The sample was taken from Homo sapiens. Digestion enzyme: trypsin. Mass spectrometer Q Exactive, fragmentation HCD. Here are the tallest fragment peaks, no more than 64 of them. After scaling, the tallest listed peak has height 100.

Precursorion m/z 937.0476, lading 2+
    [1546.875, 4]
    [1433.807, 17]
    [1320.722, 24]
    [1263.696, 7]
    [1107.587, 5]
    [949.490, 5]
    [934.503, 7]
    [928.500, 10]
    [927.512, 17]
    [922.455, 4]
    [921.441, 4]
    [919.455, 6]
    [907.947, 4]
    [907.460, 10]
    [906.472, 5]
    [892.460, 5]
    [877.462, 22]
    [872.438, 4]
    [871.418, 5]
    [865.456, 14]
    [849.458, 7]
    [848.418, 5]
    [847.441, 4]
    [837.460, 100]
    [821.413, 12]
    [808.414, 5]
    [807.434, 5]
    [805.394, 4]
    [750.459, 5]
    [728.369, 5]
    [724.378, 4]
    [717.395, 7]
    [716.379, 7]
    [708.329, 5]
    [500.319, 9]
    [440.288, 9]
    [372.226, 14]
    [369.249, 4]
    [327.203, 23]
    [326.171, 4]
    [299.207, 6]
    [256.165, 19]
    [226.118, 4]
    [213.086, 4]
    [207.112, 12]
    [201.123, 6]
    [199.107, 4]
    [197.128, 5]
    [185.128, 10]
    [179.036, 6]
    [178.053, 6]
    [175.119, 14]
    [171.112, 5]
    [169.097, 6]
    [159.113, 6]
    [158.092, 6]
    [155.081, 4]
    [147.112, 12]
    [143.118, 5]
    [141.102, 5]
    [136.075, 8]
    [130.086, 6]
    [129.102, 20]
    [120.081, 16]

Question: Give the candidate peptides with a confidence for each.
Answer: {"LAAAILGGVDQ(deam)IHIKPGAK": "95%"}

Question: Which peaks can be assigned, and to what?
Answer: 129.102: y1-H2O, 130.086: y1-NH3, 147.112: y1, 185.128: b2, 201.123: y2-NH3, 226.118: internal-PGA, 256.165: b3, 299.207: a4, 327.203: b4, 369.249: internal-AAIL, 372.226: y4, 440.288: b5, 500.319: y5, 750.459: y7, 1263.696: y12, 1320.722: y13, 1433.807: y14, 1546.875: y15

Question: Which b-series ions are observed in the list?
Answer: b2, b3, b4 and b5.